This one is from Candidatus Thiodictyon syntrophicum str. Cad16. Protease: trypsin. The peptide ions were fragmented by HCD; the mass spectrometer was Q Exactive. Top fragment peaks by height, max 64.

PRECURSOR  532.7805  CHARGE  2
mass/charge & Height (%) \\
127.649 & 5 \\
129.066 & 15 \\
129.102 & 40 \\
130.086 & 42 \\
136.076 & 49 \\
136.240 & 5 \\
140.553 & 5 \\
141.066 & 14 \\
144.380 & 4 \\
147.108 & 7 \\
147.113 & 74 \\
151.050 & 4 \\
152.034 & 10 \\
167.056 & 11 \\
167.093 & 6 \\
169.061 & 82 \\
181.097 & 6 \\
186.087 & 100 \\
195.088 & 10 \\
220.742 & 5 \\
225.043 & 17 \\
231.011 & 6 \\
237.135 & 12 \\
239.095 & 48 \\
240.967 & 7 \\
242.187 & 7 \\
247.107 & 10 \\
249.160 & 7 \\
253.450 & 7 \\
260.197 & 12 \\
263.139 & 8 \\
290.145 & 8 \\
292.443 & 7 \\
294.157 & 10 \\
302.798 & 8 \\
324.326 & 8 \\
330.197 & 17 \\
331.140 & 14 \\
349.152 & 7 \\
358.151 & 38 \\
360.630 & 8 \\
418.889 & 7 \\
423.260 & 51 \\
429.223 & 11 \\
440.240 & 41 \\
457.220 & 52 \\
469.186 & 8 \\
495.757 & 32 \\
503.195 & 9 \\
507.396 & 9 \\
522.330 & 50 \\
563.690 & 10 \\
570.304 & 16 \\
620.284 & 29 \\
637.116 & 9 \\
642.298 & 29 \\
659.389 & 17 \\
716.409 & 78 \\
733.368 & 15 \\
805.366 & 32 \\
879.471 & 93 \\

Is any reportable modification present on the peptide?
None to report.

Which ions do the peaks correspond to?
129.102 -> y1-H2O, 130.086 -> y1-NH3, 136.076 -> imm(Y), 147.113 -> y1, 167.093 -> int GH-CO, 169.061 -> b2-NH3, 186.087 -> b2, 195.088 -> int GH, 237.135 -> int HV, 242.187 -> y2-H2O, 260.197 -> y2, 263.139 -> int VY, 294.157 -> int GHV, 330.197 -> y5 2+, 331.140 -> b3-H2O, 349.152 -> b3, 358.151 -> int YGH, 423.260 -> y3, 440.240 -> y7 2+, 457.220 -> int YGHV, 495.757 -> y8-NH3 2+, 522.330 -> y4, 642.298 -> b6, 659.389 -> y5, 716.409 -> y6, 805.366 -> b7, 879.471 -> y7

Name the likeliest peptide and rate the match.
{"GQYGHVYIK": "very high"}

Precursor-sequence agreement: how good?
Compared with the calculated m/z (532.7798), the error amounts to +1.3 ppm.

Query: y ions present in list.
y1, y2, y3, y4, y5, y6 and y7.